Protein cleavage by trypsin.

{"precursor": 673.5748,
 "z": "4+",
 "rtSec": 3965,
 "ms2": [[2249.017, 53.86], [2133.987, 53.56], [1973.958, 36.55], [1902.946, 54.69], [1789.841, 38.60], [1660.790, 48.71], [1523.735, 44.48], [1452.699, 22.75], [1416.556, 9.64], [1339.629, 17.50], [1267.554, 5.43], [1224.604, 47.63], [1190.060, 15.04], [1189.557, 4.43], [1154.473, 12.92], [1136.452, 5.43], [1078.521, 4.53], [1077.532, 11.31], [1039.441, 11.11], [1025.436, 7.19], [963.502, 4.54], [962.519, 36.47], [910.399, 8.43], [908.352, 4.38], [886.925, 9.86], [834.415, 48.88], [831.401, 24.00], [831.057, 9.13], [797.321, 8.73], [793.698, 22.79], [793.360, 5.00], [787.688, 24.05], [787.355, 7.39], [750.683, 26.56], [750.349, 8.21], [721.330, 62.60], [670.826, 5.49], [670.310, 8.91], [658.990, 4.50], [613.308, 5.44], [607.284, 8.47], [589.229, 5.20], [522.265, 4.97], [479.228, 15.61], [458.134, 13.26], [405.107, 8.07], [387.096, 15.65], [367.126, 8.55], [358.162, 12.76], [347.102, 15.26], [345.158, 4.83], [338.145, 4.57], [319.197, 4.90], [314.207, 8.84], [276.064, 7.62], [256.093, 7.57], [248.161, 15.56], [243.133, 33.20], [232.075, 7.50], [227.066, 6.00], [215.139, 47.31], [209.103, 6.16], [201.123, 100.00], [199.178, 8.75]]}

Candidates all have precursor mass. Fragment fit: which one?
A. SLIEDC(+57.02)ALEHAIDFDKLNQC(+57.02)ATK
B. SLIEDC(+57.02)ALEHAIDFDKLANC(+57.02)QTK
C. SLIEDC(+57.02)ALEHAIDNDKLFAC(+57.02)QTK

Chosen: A (SLIEDC(+57.02)ALEHAIDFDKLNQC(+57.02)ATK). Count of matched b and y ions: 25 for A, 23 for B and 20 for C.

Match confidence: confident, 99%
Peak assignments: {"b2": 201.12, "internal-HA": 209.10, "internal-IE-CO": 215.14, "internal-C(+57.02)A": 232.08, "internal-IE": 243.13, "y2": 248.16, "internal-DC(+57.02)": 276.06, "b3": 314.21, "y3": 319.20, "internal-EHA": 338.15, "internal-C(+57.02)AL": 345.16, "internal-DC(+57.02)A": 347.10, "internal-IED": 358.16, "internal-EDC(+57.02)-H2O": 387.10, "internal-EDC(+57.02)": 405.11, "y4": 479.23, "y5": 607.28, "y11 2+": 670.31, "y6": 721.33, "y19 3+": 750.35, "y20 3+": 793.36, "y21 3+": 831.06, "y7": 834.42, "y15-NH3 2+": 886.93, "y8": 962.52, "y9": 1077.53, "y20 2+": 1189.56, "y10": 1224.60, "y11": 1339.63, "y12": 1452.70, "y13": 1523.74, "y14": 1660.79, "y15": 1789.84, "y16": 1902.95, "y17": 1973.96, "y18": 2133.99, "y19": 2249.02}